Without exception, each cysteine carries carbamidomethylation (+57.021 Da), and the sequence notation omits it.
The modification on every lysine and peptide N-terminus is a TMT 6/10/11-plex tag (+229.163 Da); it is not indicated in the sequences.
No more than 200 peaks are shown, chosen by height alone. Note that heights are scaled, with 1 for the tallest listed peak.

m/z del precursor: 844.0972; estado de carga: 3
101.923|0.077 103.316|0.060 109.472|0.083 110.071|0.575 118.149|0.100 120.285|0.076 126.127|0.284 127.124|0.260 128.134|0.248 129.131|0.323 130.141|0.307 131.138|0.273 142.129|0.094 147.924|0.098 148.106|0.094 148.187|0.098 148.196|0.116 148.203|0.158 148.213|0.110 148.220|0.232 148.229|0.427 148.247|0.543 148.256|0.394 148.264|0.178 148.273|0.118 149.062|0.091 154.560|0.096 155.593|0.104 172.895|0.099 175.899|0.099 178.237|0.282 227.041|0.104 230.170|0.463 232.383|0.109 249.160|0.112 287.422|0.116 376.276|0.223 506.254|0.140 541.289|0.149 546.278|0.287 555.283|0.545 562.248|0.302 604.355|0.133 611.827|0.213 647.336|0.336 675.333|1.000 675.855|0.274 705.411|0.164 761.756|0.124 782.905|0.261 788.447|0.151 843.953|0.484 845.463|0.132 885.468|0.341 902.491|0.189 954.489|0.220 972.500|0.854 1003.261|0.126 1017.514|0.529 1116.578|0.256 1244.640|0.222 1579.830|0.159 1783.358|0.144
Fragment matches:
  110.071 H immonium
  126.127 reporter
  127.124 reporter
  128.134 reporter
  129.131 reporter
  130.141 reporter
  131.138 reporter
  230.170 tag ion
  376.276 y1+
  546.278 b8-H2O++
  555.283 b8++
  562.248 b3+
  604.355 y3+
  611.827 b9++
  647.336 a4+
  675.333 b4+
  675.855 b10++
  705.411 y4+
  782.905 b12++
  788.447 y5-CH4SO+
  845.463 y6-CH4SO+
  885.468 b6+
  902.491 y7-CH4SO+
  954.489 b7-H2O+
  972.500 b7+
  1017.514 y8-CH4SO+
  1116.578 y9-CH4SO+
  1244.640 y10-CH4SO+
First choice: DCGIPLSHLQVDGGM[Oxidation]TNNK (very high, 99%)
Molecular formula: C100[13C]8H178N28[15N]2O35S2; Theoretical neutral mass: 2529.2721 Da; Precursor mass error: -0.9 ppm; Share of listed intensity explained: 63%; Bonds covered: 11 of 18; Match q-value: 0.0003; Observed mass: 2529.270 Da; Order not shown by the fragments: D1-G3, P5-L6, V11-D12, G13-M15

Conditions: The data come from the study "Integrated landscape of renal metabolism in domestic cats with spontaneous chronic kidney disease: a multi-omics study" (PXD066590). Sample origin: Felis catus. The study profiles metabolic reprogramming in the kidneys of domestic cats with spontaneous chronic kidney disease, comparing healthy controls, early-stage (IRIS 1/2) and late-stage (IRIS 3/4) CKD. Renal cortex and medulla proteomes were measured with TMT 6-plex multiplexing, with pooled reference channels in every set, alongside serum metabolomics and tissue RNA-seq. Sample conditions: material: kidney cortex. The sample was digested using trypsin. What were the spectra measured on? Orbitrap Fusion Lumos.